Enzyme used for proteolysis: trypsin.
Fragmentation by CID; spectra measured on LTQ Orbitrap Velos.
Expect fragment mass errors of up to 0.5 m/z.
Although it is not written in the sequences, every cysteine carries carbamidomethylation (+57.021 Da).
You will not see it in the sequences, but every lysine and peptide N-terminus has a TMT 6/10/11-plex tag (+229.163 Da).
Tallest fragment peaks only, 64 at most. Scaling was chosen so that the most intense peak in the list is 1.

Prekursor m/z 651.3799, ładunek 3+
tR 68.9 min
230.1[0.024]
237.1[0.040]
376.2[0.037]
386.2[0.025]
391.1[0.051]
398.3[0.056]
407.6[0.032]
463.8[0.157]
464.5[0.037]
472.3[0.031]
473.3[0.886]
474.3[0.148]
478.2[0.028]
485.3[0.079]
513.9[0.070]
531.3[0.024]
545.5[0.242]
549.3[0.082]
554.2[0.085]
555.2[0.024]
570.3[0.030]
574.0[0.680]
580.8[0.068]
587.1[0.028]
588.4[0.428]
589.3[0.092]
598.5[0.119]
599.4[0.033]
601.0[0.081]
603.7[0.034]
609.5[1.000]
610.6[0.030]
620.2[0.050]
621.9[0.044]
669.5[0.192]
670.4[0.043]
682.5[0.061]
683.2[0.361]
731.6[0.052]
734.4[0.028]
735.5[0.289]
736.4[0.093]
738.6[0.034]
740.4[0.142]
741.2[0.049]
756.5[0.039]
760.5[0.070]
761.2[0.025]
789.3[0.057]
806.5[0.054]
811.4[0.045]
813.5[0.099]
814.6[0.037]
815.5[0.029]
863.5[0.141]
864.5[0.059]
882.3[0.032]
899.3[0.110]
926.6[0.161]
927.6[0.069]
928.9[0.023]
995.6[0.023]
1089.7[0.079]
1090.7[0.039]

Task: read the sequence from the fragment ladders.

Given a precursor m/z of 651.3799 and a charge of 3+, the neutral mass equals 1951.118 Da.

We read the y series from the C-terminus, starting from water plus a proton (19.018):
y1 376.2: +357.2 = K(+229.16)
y2 473.3: +97.1 = P
y3 588.4: +115.1 = D
y4 735.5: +147.1 = F
y5 806.5: +71.0 = A
y6 863.5: +57.0 = G
The last y ion falls 1088.6 short of MH+, which corresponds to a gap of unknown composition

The b ions, taken from the N-terminus, build up from a proton (1.007):
b(n) 386.2: +385.2 = possibly R, or G + V, after taking off the terminal +229.16
b(n) 485.3: +99.1 = V
b(n) 598.5: +113.2 = L/I
b(n) 669.5: +71.0 = A
b(n) 756.5: +87.0 = S
b(n) 813.5: +57.0 = G
b(n) 926.6: +113.1 = L/I
b(n) 1089.7: +163.1 = Y

These singly charged ions give only part of the sequence: (385.2 Da)VLASGLYGAFDPK. L is written for L/I.

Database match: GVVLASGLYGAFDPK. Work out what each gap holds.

385.2 Da is (+229.16)-GV, whose residues add up to 385.253.
Peptide mass: 1951.118 Da (calculated).

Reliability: near certain
Explained peaks: 376.2: y1 | 386.2: b2 | 398.3: b7-H2O^2 | 463.8: b8^2 | 473.3: y2 | 474.3: y2+i | 485.3: b3 | 513.9: y7^2 | 545.5: b9^2 | 574.0: b10^2 | 588.4: y3 | 589.3: y3+i | 598.5: b4 | 599.4: b4+i | 609.5: b11^2 | 669.5: b5 | 670.4: b5+i | 683.2: b12^2 | 734.4: y12^2 | 735.5: y4 | 736.4: y4+i | 740.4: b13^2 | 756.5: b6 | 806.5: y5 | 813.5: b7 | 814.6: b7+i | 863.5: y6 | 864.5: y6+i | 926.6: b8 | 927.6: b8+i | 1089.7: b9 | 1090.7: b9+i